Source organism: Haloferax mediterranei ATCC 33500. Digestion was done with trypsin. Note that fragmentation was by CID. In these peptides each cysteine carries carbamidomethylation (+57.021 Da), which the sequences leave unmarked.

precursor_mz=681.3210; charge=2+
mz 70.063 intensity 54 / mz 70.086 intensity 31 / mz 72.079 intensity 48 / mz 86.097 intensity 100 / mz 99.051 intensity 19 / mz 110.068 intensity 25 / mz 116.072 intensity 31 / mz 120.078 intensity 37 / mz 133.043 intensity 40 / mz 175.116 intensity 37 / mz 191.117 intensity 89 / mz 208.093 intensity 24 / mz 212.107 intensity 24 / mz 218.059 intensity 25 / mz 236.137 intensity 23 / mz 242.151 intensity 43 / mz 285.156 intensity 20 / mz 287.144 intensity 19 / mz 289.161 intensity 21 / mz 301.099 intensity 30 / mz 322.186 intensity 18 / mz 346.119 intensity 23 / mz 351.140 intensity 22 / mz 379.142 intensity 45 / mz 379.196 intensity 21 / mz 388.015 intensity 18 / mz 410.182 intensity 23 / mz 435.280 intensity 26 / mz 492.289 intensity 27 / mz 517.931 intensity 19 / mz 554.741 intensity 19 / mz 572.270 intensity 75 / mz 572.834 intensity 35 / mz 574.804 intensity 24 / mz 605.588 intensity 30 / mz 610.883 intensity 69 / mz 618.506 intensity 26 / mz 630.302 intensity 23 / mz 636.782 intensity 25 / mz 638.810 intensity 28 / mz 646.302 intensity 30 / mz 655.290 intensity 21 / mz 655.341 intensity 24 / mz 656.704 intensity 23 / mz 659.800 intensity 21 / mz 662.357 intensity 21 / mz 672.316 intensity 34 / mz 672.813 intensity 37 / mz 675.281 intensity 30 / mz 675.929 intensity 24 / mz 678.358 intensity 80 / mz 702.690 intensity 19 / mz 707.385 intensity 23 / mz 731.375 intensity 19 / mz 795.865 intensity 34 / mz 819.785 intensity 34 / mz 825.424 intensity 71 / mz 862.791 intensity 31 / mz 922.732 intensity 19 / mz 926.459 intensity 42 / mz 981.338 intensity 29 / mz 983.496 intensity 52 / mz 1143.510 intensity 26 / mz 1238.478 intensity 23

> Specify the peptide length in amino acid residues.
Residues: 12.

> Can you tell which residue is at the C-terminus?
R, arginine.

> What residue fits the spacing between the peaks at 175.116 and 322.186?
The separation is 147.070, consistent with phenylalanine (F) at residue mass 147.068.

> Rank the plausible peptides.
1. AFCGTFDAGLFR | firm

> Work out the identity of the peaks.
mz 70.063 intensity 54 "?" / mz 70.086 intensity 31 "?" / mz 72.079 intensity 48 "?" / mz 86.097 intensity 100 "Imm-L/I" / mz 99.051 intensity 19 "?" / mz 110.068 intensity 25 "?" / mz 116.072 intensity 31 "?" / mz 120.078 intensity 37 "?" / mz 133.043 intensity 40 "Imm-C(cam)" / mz 175.116 intensity 37 "y1" / mz 191.117 intensity 89 "a2" / mz 208.093 intensity 24 "?" / mz 212.107 intensity 24 "?" / mz 218.059 intensity 25 "?" / mz 236.137 intensity 23 "?" / mz 242.151 intensity 43 "int AGL" / mz 285.156 intensity 20 "?" / mz 287.144 intensity 19 "?" / mz 289.161 intensity 21 "?" / mz 301.099 intensity 30 "?" / mz 322.186 intensity 18 "y2" / mz 346.119 intensity 23 "?" / mz 351.140 intensity 22 "?" / mz 379.142 intensity 45 "b3" / mz 379.196 intensity 21 "?" / mz 388.015 intensity 18 "?" / mz 410.182 intensity 23 "?" / mz 435.280 intensity 26 "?" / mz 492.289 intensity 27 "y4" / mz 517.931 intensity 19 "?" / mz 554.741 intensity 19 "?" / mz 572.270 intensity 75 "y10^2" / mz 572.834 intensity 35 "?" / mz 574.804 intensity 24 "?" / mz 605.588 intensity 30 "?" / mz 610.883 intensity 69 "?" / mz 618.506 intensity 26 "?" / mz 630.302 intensity 23 "?" / mz 636.782 intensity 25 "?" / mz 638.810 intensity 28 "?" / mz 646.302 intensity 30 "?" / mz 655.290 intensity 21 "?" / mz 655.341 intensity 24 "?" / mz 656.704 intensity 23 "?" / mz 659.800 intensity 21 "?" / mz 662.357 intensity 21 "?" / mz 672.316 intensity 34 "precursor-H2O^2" / mz 672.813 intensity 37 "precursor-NH3^2" / mz 675.281 intensity 30 "?" / mz 675.929 intensity 24 "?" / mz 678.358 intensity 80 "y6" / mz 702.690 intensity 19 "?" / mz 707.385 intensity 23 "?" / mz 731.375 intensity 19 "?" / mz 795.865 intensity 34 "?" / mz 819.785 intensity 34 "?" / mz 825.424 intensity 71 "y7" / mz 862.791 intensity 31 "?" / mz 922.732 intensity 19 "?" / mz 926.459 intensity 42 "y8" / mz 981.338 intensity 29 "?" / mz 983.496 intensity 52 "y9" / mz 1143.510 intensity 26 "y10" / mz 1238.478 intensity 23 "?"

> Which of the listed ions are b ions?
b3.

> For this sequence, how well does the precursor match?
Theoretical m/z = 681.3190, thus error = +3.0 ppm.

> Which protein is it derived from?
BNR repeat-containing protein (HFX_0363, I3R1I9), residues 53 to 64.